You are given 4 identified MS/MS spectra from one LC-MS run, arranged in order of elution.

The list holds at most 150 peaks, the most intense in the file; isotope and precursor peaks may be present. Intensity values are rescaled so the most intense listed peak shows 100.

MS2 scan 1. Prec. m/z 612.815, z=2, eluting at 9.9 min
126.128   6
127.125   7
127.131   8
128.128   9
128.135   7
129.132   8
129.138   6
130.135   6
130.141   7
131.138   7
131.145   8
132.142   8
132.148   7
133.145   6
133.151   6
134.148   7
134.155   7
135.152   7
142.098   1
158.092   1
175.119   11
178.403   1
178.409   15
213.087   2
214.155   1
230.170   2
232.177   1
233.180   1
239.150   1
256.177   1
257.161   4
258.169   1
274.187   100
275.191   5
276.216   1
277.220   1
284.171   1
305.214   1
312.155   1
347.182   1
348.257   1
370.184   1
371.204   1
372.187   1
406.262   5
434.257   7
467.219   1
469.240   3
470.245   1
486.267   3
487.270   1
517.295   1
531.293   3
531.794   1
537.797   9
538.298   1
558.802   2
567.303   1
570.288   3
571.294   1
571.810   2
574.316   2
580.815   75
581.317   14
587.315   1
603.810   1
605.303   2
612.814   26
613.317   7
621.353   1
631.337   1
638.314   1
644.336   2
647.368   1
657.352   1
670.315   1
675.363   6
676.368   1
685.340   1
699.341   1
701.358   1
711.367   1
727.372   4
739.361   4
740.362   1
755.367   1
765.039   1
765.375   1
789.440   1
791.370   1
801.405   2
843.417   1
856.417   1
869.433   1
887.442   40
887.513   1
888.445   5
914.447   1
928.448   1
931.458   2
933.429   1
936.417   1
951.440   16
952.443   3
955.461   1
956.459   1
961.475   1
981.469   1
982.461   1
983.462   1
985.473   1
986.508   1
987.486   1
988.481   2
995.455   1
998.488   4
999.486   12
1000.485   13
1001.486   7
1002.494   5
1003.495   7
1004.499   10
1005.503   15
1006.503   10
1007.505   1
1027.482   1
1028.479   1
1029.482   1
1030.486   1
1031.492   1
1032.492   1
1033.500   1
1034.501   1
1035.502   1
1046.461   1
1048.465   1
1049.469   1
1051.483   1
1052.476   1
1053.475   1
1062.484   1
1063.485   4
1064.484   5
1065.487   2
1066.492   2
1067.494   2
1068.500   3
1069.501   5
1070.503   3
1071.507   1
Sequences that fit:
- (tmtpro)-EM(ox)GTPDVR | 99%
Matched intensity: 71% | Protein's organism: Homo sapiens
What each peak is: 175.119 (y1) | 274.187 (y2) | 486.267 (y4) | 587.315 (y5) | 644.336 (y6) | 791.370 (y7) | 434.257 (b1) | 638.314 (b3) | 739.361 (b4) | 951.440 (b6) | 158.092 (y1-NH3) | 256.177 (y2-H2O) | 257.161 (y2-NH3) | 371.204 (y3-H2O) | 372.187 (y3-NH3) | 469.240 (y4-NH3) | 570.288 (y5-NH3) | 727.372 (y7-CH4SO) | 517.295 (b2-CH4SO) | 574.316 (b3-CH4SO) | 675.363 (b4-CH4SO) | 887.442 (b6-CH4SO) | 933.429 (b6-H2O) | 986.508 (b7-CH4SO) | 406.262 (a1) | 711.367 (a4) | 580.815 (precursor-CH4SO++) | 603.810 (precursor-H2O++) | 612.814 (precursor++) | 312.155 (PDV internal) | 305.214 (intact tag) | 126.128 (tag reporter) | 127.125 (tag reporter) | 127.131 (tag reporter) | 128.128 (tag reporter) | 128.135 (tag reporter) | 129.132 (tag reporter) | 129.138 (tag reporter) | 130.135 (tag reporter) | 130.141 (tag reporter) | 131.138 (tag reporter) | 131.145 (tag reporter) | 132.142 (tag reporter) | 132.148 (tag reporter) | 133.145 (tag reporter) | 133.151 (tag reporter) | 134.148 (tag reporter) | 134.155 (tag reporter) | 135.152 (tag reporter) | 275.191 (y2 isotope) | 470.245 (y4-NH3 isotope) | 487.270 (y4 isotope) | 571.294 (y5-NH3 isotope) | 581.317 (precursor-CH4SO++ isotope) | 613.317 (precursor++ isotope) | 676.368 (b4-CH4SO isotope) | 740.362 (b4 isotope) | 888.445 (b6-CH4SO isotope) | 952.443 (b6 isotope)

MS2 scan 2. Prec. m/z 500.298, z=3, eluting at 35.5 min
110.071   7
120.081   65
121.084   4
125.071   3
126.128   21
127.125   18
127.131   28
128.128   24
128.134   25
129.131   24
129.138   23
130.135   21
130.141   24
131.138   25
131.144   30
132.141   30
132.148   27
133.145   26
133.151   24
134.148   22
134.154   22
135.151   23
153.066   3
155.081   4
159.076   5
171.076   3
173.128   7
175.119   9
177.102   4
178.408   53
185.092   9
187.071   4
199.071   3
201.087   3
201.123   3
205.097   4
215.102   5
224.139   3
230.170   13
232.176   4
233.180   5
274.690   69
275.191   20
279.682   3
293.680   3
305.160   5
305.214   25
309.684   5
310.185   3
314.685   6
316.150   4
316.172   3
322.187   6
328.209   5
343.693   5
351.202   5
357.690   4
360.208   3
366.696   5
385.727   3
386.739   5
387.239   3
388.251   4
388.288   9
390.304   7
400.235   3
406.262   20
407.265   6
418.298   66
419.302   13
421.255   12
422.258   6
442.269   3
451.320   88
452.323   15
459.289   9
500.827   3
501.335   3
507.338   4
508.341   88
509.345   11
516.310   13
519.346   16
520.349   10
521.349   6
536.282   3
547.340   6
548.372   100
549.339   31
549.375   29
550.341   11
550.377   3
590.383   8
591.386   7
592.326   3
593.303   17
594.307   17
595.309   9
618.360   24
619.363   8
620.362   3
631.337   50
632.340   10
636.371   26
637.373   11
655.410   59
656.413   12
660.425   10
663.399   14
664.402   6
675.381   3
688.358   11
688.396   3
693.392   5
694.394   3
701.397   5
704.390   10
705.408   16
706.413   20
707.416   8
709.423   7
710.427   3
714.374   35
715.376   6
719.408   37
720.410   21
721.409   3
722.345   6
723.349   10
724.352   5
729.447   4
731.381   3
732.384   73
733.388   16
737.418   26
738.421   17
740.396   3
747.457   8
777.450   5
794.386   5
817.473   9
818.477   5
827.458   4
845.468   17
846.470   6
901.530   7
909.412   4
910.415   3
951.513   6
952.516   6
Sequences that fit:
- (tmtpro)-LMSTVDPK(tmtpro) | 99%
Matched intensity: 52% | Protein's organism: Homo sapiens
What each peak is: 451.320 (y1) | 548.372 (y2) | 274.690 (y2++) | 663.399 (y3) | 418.298 (b1) | 549.339 (b2) | 636.371 (b3) | 737.418 (b4) | 951.513 (b6) | 618.360 (b3-H2O) | 719.408 (b4-H2O) | 390.304 (a1) | 709.423 (a4) | 316.150 (TVD internal) | 305.214 (intact tag) | 126.128 (tag reporter) | 127.125 (tag reporter) | 127.131 (tag reporter) | 128.128 (tag reporter) | 128.134 (tag reporter) | 129.131 (tag reporter) | 129.138 (tag reporter) | 130.135 (tag reporter) | 130.141 (tag reporter) | 131.138 (tag reporter) | 131.144 (tag reporter) | 132.141 (tag reporter) | 132.148 (tag reporter) | 133.145 (tag reporter) | 133.151 (tag reporter) | 134.148 (tag reporter) | 134.154 (tag reporter) | 135.151 (tag reporter) | 275.191 (y2++ isotope) | 419.302 (b1 isotope) | 452.323 (y1 isotope) | 549.375 (y2 isotope) | 550.341 (b2 isotope) | 550.377 (y2 2nd isotope) | 619.363 (b3-H2O isotope) | 620.362 (b3-H2O 2nd isotope) | 637.373 (b3 isotope) | 664.402 (y3 isotope) | 710.427 (a4 isotope) | 720.410 (b4-H2O isotope) | 721.409 (b4-H2O 2nd isotope) | 738.421 (b4 isotope) | 952.516 (b6 isotope)

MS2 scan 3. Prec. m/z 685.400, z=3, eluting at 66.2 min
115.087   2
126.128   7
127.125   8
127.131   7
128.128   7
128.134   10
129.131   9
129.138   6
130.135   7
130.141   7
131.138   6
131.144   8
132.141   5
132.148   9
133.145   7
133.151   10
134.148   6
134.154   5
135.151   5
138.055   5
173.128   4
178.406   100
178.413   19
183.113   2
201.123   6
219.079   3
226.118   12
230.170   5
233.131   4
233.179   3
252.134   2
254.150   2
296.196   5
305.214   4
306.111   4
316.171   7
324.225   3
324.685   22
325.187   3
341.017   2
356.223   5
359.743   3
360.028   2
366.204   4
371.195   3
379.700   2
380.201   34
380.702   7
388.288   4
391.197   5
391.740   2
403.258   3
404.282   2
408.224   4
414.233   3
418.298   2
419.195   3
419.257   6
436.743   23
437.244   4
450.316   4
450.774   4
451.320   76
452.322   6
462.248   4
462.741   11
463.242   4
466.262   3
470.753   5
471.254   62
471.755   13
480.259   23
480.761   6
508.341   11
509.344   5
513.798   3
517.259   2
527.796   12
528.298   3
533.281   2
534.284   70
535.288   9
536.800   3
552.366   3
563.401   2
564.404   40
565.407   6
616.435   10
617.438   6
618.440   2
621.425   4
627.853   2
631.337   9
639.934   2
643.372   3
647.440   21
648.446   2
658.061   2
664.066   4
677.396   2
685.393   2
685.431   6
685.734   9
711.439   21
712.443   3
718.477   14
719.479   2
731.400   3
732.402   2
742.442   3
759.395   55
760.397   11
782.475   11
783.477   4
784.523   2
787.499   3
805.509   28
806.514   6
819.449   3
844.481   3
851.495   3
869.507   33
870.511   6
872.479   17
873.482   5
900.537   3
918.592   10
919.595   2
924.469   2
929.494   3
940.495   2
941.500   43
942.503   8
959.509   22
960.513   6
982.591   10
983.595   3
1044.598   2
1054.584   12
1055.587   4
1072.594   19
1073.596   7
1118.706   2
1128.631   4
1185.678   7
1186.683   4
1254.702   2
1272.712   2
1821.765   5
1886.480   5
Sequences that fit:
- (tmtpro)-NDPQLSLISAM(ox)IK(tmtpro) | 99%
Matched intensity: 60% | Protein's organism: Homo sapiens
What each peak is: 451.320 (y1) | 564.404 (y2) | 711.439 (y3) | 356.223 (y3++) | 782.475 (y4) | 391.740 (y4++) | 869.507 (y5) | 982.591 (y6) | 419.257 (b1) | 534.284 (b2) | 631.337 (b3) | 759.395 (b4) | 872.479 (b5) | 959.509 (b6) | 1072.594 (b7) | 1185.678 (b8) | 1272.712 (b9) | 647.440 (y3-CH4SO) | 324.225 (y3-CH4SO++) | 718.477 (y4-CH4SO) | 359.743 (y4-CH4SO++) | 805.509 (y5-CH4SO) | 851.495 (y5-H2O) | 918.592 (y6-CH4SO) | 1118.706 (y8-CH4SO) | 517.259 (b2-NH3) | 941.500 (b6-H2O) | 1054.584 (b7-H2O) | 1254.702 (b9-H2O) | 731.400 (a4) | 844.481 (a5) | 1044.598 (a7) | 664.066 (precursor-CH4SO+++) | 685.393 (precursor+++) | 173.128 (LS-CO internal) | 183.113 (LS-H2O internal) | 201.123 (LS internal) | 219.079 (AM(ox) internal) | 226.118 (PQ internal) | 306.111 (SAM(ox) internal) | 419.195 (ISAM(ox) internal) | 305.214 (intact tag) | 126.128 (tag reporter) | 127.125 (tag reporter) | 127.131 (tag reporter) | 128.128 (tag reporter) | 128.134 (tag reporter) | 129.131 (tag reporter) | 129.138 (tag reporter) | 130.135 (tag reporter) | 130.141 (tag reporter) | 131.138 (tag reporter) | 131.144 (tag reporter) | 132.141 (tag reporter) | 132.148 (tag reporter) | 133.145 (tag reporter) | 133.151 (tag reporter) | 134.148 (tag reporter) | 134.154 (tag reporter) | 135.151 (tag reporter) | 452.322 (y1 isotope) | 535.288 (b2 isotope) | 565.407 (y2 isotope) | 648.446 (y3-CH4SO isotope) | 712.443 (y3 isotope) | 719.479 (y4-CH4SO isotope) | 732.402 (a4 isotope) | 760.397 (b4 isotope) | 783.477 (y4 isotope) | 806.514 (y5-CH4SO isotope) | 870.511 (y5 isotope) | 873.482 (b5 isotope) | 919.595 (y6-CH4SO isotope) | 942.503 (b6-H2O isotope) | 960.513 (b6 isotope) | 983.595 (y6 isotope) | 1055.587 (b7-H2O isotope) | 1073.596 (b7 isotope) | 1186.683 (b8 isotope)

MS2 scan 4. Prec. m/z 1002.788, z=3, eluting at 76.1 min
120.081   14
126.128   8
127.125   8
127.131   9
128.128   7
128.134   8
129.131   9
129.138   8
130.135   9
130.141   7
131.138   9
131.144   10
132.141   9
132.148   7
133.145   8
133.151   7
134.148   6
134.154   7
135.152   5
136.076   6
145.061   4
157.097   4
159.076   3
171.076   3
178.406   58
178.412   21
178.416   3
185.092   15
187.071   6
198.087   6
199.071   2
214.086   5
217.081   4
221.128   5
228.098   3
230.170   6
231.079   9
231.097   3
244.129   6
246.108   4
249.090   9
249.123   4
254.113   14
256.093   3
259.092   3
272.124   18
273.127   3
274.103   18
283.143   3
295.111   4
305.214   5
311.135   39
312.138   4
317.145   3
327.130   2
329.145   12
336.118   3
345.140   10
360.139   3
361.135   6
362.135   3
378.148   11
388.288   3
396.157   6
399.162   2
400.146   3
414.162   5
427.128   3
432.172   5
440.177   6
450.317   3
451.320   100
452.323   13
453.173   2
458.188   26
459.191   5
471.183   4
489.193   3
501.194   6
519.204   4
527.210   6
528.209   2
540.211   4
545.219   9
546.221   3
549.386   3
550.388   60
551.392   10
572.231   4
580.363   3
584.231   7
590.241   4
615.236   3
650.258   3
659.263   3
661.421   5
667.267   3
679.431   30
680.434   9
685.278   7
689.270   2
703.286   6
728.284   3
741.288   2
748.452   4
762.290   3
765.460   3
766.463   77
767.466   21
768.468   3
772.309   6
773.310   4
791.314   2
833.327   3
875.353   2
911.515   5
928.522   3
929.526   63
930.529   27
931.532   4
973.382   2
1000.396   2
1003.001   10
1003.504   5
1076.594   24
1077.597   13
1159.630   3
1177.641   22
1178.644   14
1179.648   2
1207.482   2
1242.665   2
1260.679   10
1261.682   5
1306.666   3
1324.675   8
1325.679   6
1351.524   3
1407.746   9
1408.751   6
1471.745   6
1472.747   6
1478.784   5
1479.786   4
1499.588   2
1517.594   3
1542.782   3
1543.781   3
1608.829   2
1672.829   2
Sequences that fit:
- (ac)-AASGESGTSGGGGSTEEAFM(ox)TFYSEVK(tmtpro) | 99%
Matched intensity: 82% | Protein's organism: Homo sapiens
What each peak is: 451.320 (y1) | 550.388 (y2) | 679.431 (y3) | 766.463 (y4) | 929.526 (y5) | 1076.594 (y6) | 1177.641 (y7) | 1324.675 (y8) | 1471.745 (y9) | 1542.782 (y10) | 185.092 (b2) | 272.124 (b3) | 329.145 (b4) | 458.188 (b5) | 545.219 (b6) | 703.286 (b8) | 661.421 (y3-H2O) | 748.452 (y4-H2O) | 911.515 (y5-H2O) | 1159.630 (y7-H2O) | 1260.679 (y8-CH4SO) | 1306.666 (y8-H2O) | 1407.746 (y9-CH4SO) | 1478.784 (y10-CH4SO) | 254.113 (b3-H2O) | 311.135 (b4-H2O) | 440.177 (b5-H2O) | 527.210 (b6-H2O) | 584.231 (b7-H2O) | 685.278 (b8-H2O) | 772.309 (b9-H2O) | 1000.396 (b13-H2O) | 1517.594 (b18-H2O) | 157.097 (a2) | 244.129 (a3) | 145.061 (SG internal) | 159.076 (AS internal) | 187.071 (GE internal) | 199.071 (ES-H2O internal) | 217.081 (ES internal) | 221.128 (TF-CO internal) | 228.098 (SGT-H2O internal) | 231.079 (M(ox)T-H2O internal) | 231.097 (TE internal) | 246.108 (SGT internal) | 249.090 (M(ox)T internal) | 249.123 (TF internal) | 256.093 (SGE-H2O internal) | 259.092 (EE internal) | 274.103 (SGE internal) | 295.111 (FM(ox) internal) | 345.140 (ASGE internal) | 360.139 (TEE internal) | 361.135 (SGES internal) | 378.148 (FM(ox)T-H2O internal) | 396.157 (FM(ox)T internal) | 120.081 (immonium F) | 136.076 (immonium Y) | 305.214 (intact tag) | 126.128 (tag reporter) | 127.125 (tag reporter) | 127.131 (tag reporter) | 128.128 (tag reporter) | 128.134 (tag reporter) | 129.131 (tag reporter) | 129.138 (tag reporter) | 130.135 (tag reporter) | 130.141 (tag reporter) | 131.138 (tag reporter) | 131.144 (tag reporter) | 132.141 (tag reporter) | 132.148 (tag reporter) | 133.145 (tag reporter) | 133.151 (tag reporter) | 134.148 (tag reporter) | 134.154 (tag reporter) | 135.152 (tag reporter) | 273.127 (b3 isotope) | 312.138 (b4-H2O isotope) | 362.135 (SGES internal isotope) | 452.323 (y1 isotope) | 459.191 (b5 isotope) | 528.209 (b6-H2O isotope) | 546.221 (b6 isotope) | 551.392 (y2 isotope) | 680.434 (y3 isotope) | 767.466 (y4 isotope) | 768.468 (y4 2nd isotope) | 773.310 (b9-H2O isotope) | 930.529 (y5 isotope) | 931.532 (y5 2nd isotope) | 1077.597 (y6 isotope) | 1178.644 (y7 isotope) | 1179.648 (y7 2nd isotope) | 1261.682 (y8-CH4SO isotope) | 1325.679 (y8 isotope) | 1408.751 (y9-CH4SO isotope) | 1472.747 (y9 isotope) | 1479.786 (y10-CH4SO isotope) | 1543.781 (y10 isotope)

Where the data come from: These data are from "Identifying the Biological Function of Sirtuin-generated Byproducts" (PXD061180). Sample organism: Homo sapiens. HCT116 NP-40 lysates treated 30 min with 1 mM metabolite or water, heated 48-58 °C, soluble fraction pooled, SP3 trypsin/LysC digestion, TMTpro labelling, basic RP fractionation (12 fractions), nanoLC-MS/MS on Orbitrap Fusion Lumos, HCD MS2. enzyme=trypsin. Run on Orbitrap Fusion Lumos, fragmented with HCD.